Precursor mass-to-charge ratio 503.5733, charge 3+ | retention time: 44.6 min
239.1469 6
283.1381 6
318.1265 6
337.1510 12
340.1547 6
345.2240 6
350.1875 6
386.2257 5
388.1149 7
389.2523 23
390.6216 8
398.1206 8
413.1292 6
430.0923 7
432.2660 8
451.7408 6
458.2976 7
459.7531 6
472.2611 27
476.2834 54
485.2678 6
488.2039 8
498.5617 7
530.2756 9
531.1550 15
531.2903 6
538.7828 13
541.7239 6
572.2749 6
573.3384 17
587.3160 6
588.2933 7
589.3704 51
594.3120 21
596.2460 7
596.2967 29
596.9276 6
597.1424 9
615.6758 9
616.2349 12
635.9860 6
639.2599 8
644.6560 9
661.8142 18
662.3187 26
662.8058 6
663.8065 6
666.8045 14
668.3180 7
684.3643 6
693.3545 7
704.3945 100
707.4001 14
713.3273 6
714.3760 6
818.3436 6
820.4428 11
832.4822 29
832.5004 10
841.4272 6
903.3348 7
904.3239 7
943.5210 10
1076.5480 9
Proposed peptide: WMDKEN(deam)DLSTLR - probable, 95%
Mods: deamidation on N6
Elemental formula: C64H101N17O23S
Intensity explained: 43%
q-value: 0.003
Interpreted peaks: [(318.1265, "b2"), (389.2523, "y3"), (476.2834, "y4"), (530.2756, "y9-NH3++"), (538.7828, "y9++"), (589.3704, "y5"), (596.2967, "y10++"), (661.8142, "y11++"), (662.3187, "y11++ iso1"), (704.3945, "y6"), (903.3348, "b7-NH3"), (1076.5480, "y9")]

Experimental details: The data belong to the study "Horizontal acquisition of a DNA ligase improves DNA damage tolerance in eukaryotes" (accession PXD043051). The sample was obtained from Adineta vaga. Sample details: material: whole animal soluble protein extract. The protease here was trypsin. Measurements were performed with timsTOF Pro as the instrument.